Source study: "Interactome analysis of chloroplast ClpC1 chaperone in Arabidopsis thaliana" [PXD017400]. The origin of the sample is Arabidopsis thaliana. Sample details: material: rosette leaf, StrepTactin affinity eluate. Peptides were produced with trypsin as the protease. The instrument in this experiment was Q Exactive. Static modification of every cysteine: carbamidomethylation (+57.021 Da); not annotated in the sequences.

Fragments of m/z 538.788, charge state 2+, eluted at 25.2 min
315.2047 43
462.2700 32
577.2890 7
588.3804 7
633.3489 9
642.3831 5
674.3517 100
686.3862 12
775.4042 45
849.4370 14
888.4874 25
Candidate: TSLTPDFPAK
Conf.: 99%
Monoisotopic mass: 1075.5550 Da | Explained intensity: 85% | Bond coverage: 6 of 9 | Measured neutral mass: 1075.561 Da | Residues the ladder does not order: T1-S2, P8-K10
Peak assignments: [(315.20, "y(3)"), (462.27, "y(4)"), (577.29, "y(5)"), (674.35, "y(6)"), (775.40, "y(7)"), (888.49, "y(8)")]